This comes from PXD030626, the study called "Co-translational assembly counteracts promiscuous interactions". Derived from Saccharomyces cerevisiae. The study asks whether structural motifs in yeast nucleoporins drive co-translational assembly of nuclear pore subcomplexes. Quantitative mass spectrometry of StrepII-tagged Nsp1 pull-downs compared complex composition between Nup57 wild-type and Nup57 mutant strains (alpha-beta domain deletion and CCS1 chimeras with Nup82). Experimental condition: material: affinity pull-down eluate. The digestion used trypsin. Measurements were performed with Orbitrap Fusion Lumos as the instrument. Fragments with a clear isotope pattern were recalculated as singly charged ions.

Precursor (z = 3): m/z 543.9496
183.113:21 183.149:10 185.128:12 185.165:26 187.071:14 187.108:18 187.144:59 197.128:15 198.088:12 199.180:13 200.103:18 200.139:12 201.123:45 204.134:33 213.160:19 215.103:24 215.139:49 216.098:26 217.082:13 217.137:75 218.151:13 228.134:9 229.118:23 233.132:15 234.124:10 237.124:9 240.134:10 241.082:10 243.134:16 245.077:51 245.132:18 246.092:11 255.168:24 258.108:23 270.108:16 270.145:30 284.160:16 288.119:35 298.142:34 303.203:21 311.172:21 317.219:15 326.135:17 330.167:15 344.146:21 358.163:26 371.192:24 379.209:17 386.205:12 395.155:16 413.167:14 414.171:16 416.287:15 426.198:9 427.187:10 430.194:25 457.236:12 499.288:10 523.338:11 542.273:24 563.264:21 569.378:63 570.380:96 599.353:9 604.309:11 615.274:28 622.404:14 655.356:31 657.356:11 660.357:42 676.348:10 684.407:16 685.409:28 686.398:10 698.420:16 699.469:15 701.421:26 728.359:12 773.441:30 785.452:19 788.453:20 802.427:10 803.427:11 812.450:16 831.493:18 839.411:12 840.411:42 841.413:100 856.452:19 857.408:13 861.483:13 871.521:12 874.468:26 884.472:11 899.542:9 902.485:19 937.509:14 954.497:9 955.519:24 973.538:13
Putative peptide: NDKQELELDELVGK (high)
PTMs: none
Calculated mass: 1628.8257 Da
Mass error: +0.8 ppm
Intensity explained: 12%
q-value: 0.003
Species: Saccharomyces cerevisiae
Annotated peaks: 187.108 y(2)-NH3, 204.134 y(2), 303.203 y(3), 416.287 y(4), 499.288 y(9)-H2O^2+, 615.274 b(5), 660.357 y(6), 728.359 b(6), 773.441 y(7), 857.408 b(7), 884.472 y(8)-H2O, 902.485 y(8)